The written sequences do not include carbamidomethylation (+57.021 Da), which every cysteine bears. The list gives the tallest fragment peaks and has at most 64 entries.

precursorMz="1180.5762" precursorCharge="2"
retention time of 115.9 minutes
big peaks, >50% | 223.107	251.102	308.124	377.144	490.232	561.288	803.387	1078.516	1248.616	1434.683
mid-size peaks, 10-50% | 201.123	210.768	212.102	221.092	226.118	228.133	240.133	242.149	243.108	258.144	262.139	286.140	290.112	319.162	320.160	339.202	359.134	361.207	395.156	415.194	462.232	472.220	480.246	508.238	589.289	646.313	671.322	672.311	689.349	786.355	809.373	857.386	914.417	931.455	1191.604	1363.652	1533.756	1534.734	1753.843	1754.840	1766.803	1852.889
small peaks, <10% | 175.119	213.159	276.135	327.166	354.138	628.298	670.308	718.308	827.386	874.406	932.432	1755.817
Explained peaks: 262.139 y2 +DK | 361.207 y3 +V | 561.288 y5 +AE | 689.349 y6 +Q | 803.387 y7 +N | 931.455 y8 +Q | 1078.516 y9 +F | 1191.604 y10 +I | 1248.616 y11 +G | 1363.652 y12 +D | 1434.683 y13 +A | 1533.756 y14 +V | 1753.843 y16 +GY | 1852.889 y17 +V | 251.102 b2 +SY | 308.124 b3 +G | 395.156 b4 +S | 508.238 b5 +I | 827.386 b8 +VGY | 672.311 y6-17 | 786.355 y7-17 | 914.417 y8-17 | 290.112 b3-18 | 377.144 b4-18 | 490.232 b5-18 | 589.289 b6-18 | 646.313 b7-18 | 809.373 b8-18 | 223.107 a2 | 480.246 a5 | 201.123 internal SI | 213.159 internal IV | 221.092 internal YG | 240.133 internal GSI-18 | 243.108 internal QN | 258.144 internal GSI | 276.135 internal FQ | 286.140 internal VAD | 320.160 internal VGY | 1754.840 y16 isotope
Rank 1: SYGSIVGYVADGIFQNQAEVDK
How sure: 0.99
Formula: C105H158N26O36
Theoretical neutral mass: 2359.1332 Da
Precursor mass error: +2.0 ppm
Matched intensity: 76%
Observed mass: 2359.138 Da

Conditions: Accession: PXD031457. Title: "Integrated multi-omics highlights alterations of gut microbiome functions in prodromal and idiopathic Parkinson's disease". Experimental condition: organism: human gut metagenome; material: feces. Protease for the digest: trypsin. Note that the instrument was Q Exactive HF.